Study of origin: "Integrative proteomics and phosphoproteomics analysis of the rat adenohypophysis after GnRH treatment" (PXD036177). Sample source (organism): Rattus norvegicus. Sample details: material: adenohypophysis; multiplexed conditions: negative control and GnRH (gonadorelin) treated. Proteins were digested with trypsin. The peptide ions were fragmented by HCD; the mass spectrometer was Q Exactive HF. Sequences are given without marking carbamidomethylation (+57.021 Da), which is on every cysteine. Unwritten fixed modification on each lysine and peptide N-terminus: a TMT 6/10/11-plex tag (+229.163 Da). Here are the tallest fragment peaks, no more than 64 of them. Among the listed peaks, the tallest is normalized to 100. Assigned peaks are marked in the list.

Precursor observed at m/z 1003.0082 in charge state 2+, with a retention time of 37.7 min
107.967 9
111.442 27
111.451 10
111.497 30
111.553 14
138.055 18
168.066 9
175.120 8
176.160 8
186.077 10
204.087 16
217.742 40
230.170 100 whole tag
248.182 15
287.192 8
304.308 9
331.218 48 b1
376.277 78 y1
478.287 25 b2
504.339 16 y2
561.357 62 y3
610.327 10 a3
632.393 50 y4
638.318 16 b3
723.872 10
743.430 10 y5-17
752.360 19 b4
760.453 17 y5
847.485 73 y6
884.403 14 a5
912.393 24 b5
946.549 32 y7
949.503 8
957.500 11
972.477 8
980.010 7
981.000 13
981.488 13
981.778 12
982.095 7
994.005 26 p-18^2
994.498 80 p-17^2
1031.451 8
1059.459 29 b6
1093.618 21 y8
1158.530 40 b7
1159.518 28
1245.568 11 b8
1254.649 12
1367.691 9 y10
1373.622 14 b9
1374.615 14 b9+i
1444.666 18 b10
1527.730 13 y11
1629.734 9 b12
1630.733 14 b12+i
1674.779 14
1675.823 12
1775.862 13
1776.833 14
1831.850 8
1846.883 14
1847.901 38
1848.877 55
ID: TFCNCFVSQAGQK
Estimated probability: 0.99
Competing matches: -
PTMs: only the fixed ones; Formula: C81[13C]8H139N21[15N]2O25S2; Calculated mass: 2003.9963 Da; Matched intensity: 62%; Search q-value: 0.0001; From protein: Phospholipase A-2-activating protein (Plaa, P54319); Species: Rattus norvegicus; Observed mass: 2004.002 Da